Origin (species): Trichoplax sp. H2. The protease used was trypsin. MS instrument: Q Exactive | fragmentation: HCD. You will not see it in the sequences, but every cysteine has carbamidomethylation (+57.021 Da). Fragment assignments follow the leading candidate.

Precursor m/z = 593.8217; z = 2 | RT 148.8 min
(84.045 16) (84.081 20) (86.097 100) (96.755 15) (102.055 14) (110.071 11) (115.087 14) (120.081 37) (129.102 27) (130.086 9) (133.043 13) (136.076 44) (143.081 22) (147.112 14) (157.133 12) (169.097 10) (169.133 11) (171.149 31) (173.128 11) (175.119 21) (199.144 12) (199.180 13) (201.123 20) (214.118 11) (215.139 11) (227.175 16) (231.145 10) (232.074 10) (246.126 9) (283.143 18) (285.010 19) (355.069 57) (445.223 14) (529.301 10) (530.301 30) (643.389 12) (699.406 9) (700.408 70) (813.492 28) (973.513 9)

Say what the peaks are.
- 86.10: L/I immonium
- 115.09: a2
- 133.04: C(cam) immonium
- 143.08: b2
- 175.12: y1
- 214.12: b3
- 530.30: y5
- 643.39: y6
- 700.41: y7
- 813.49: y8
- 973.51: y9

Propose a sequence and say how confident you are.
1. AAACLGIGNIAR: firm